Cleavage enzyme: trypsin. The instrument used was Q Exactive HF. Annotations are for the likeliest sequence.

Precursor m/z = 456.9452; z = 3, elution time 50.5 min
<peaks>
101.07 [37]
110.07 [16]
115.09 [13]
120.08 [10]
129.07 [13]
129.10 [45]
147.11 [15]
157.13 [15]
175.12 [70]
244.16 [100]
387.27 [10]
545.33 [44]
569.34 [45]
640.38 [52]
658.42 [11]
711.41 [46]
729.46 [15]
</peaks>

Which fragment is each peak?
147.11 y1; 244.16 y2; 545.33 y5; 658.42 y6; 729.46 y7; 569.34 b5; 640.38 b6; 711.41 b7; 129.10 y1-H2O

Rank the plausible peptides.
IRGEIAALTSLPK
Confidence: firm

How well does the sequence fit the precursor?
The deviation from the calculated m/z of 456.9452 is +0.1 ppm.

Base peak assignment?
Ion y2 is the peak at m/z 244.16: the last 2 residues (PK), charge 1+.

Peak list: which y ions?
y1, y2, y5, y6 and y7.